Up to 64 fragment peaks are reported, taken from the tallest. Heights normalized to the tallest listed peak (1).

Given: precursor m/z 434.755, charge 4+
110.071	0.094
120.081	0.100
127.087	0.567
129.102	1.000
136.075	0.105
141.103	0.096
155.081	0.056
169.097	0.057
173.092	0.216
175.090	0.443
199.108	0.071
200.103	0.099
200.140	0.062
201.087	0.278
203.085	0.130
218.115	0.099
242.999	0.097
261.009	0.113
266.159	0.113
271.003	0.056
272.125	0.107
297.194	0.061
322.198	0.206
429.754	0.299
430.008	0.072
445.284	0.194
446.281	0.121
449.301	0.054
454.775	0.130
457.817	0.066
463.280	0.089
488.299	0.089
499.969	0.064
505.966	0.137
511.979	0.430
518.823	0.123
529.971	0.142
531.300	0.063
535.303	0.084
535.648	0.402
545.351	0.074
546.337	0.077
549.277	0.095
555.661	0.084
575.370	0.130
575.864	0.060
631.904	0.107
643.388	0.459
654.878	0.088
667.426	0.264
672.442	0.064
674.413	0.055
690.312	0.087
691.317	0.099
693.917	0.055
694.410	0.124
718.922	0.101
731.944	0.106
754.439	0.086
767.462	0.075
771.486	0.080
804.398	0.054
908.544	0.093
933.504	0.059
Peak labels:
| m/z | ion |
|---|---|
| 546.337 | y_5 |
| 643.388 | y_6 |
| 322.198 | y_6(2+) |
| 771.486 | y_7 |
| 908.544 | y_8 |
| 454.775 | y_8(2+) |
| 518.823 | y_9(2+) |
| 575.370 | y_10(2+) |
| 631.904 | y_11(2+) |
| 667.426 | y_12(2+) |
| 445.284 | y_12(3+) |
| 731.944 | y_13(2+) |
| 488.299 | y_13(3+) |
| 767.462 | y_14(2+) |
| 511.979 | y_14(3+) |
| 555.661 | y_15(3+) |
| 203.085 | b_2 |
| 175.090 | a_2 |
| 272.125 | int(AEA) |
| 110.071 | imm(H) |
Suggested sequence: AMAEALIKHKPSVKGR - 99%
Share of listed intensity explained: 37% | Protein match: T-complex protein 1 subunit zeta (CCT6A, P40227) | Location: 417-432 | Organism: Homo sapiens | Order not shown by the fragments: S12-R16

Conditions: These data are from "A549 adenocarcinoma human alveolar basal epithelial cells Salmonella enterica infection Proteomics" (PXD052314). The study covers Escherichia coli and Homo sapiens. Sample details: strain: A549; material: cells. Enzyme field: none; sample not digested. The fragmentation method was HCD, and the measurements were made on Orbitrap Exploris 480.